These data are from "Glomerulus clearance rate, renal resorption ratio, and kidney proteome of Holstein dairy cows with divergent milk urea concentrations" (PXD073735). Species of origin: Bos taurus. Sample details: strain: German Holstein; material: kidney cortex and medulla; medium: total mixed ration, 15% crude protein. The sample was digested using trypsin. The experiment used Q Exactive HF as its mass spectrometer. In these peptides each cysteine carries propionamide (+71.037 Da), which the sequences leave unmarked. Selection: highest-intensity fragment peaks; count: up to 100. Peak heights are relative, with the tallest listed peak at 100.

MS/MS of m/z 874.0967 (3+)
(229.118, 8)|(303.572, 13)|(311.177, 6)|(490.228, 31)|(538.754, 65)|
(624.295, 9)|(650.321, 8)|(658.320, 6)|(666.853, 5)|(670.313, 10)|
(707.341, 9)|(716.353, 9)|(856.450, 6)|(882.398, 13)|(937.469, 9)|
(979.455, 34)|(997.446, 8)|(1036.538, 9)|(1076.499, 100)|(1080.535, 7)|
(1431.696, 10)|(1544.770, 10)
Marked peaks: {"y6": 670.313, "y8": 882.398, "y9": 979.455, "y9 2+": 490.228, "y10": 1076.499, "y10 2+": 538.754, "b12 2+": 624.295, "b14": 1431.696, "b14 2+": 716.353, "b15": 1544.770, "b14-H2O 2+": 707.341, "int(LD)": 229.118}
Leading candidate: SSSTGNLLDKEDLALPPPDYGTSSR [0.90]
Molecular formula: C111H178N30O43
Calculated monoisotopic mass: 2619.2664 Da
Error: +0.7 ppm
Intensity explained: 80%
Species: Bos taurus